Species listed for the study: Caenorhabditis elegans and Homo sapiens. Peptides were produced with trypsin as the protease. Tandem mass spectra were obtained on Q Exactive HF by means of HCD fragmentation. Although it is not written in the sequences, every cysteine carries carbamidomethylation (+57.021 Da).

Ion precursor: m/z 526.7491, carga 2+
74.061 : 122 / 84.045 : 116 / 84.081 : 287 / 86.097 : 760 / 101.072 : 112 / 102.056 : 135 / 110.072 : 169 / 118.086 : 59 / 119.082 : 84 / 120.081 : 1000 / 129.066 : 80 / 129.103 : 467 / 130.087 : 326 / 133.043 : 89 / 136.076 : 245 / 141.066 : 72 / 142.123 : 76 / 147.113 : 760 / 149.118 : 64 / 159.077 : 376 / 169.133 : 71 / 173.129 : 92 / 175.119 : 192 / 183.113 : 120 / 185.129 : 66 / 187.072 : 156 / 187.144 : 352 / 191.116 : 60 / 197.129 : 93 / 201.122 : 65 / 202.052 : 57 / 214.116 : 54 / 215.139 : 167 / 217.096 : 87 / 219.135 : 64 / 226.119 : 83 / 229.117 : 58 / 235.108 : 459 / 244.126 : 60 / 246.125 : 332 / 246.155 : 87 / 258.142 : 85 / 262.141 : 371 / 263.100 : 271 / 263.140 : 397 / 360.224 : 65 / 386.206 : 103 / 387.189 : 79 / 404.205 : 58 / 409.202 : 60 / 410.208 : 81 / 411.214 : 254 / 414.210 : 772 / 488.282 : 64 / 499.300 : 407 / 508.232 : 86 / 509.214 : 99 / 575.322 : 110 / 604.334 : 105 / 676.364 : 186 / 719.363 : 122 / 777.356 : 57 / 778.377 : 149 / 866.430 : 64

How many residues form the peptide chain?
The peptide has 9 residues.

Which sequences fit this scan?
DAFDTVQEK
Confidence: 0.99
Runners-up: none in contention

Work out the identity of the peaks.
74.06 (Imm-T); 84.05 (Imm-E-18); 84.08 (Imm-K-17); 101.07 (Imm-Q); 102.06 (Imm-E); 120.08 (Imm-F); 129.10 (y1-18); 130.09 (y1-17); 147.11 (y1); 159.08 (a2); 187.07 (b2); 258.14 (y2-18); 386.21 (y3-18); 387.19 (y3-17); 604.33 (y5); 719.36 (y6); 777.36 (b7); 866.43 (y7)

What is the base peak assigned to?
m/z 120.081 is due to Imm-F, that is, the immonium ion of phenylalanine.